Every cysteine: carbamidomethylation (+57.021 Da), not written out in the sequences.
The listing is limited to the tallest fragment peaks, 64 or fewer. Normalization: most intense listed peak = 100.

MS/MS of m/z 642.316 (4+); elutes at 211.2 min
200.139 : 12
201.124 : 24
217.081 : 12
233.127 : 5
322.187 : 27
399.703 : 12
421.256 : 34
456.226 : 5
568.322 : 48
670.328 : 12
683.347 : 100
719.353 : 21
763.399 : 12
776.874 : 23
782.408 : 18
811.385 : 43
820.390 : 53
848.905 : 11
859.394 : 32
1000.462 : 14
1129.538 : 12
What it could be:
- ALERMEELSAAHVDSPFDFVFR, 90%
Chemical formula: C115H172N30O35S
Theoretical neutral mass: 2565.2322 Da
Intensity explained: 79%
Cleavages seen: 8 of 21
Protein match: Probable ATP-binding protein YheS (yheS, Q88RD6)
Position in protein: 282-303
Order not shown by the fragments: A1-E7, L8-V13, P16-F17, F21-R22
Peak assignments: 201.12 (int(LS)), 322.19 (y2), 421.26 (y3), 568.32 (y4), 683.35 (y5), 719.35 (b13++), 776.87 (b14++), 811.39 (b15-H2O++), 820.39 (b15++), 859.39 (b7), 1129.54 (y9)

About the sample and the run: This one is from Pseudomonas putida KT2440. Enzymatic digestion was performed using trypsin. Tandem mass spectra were obtained on LTQ Orbitrap XL.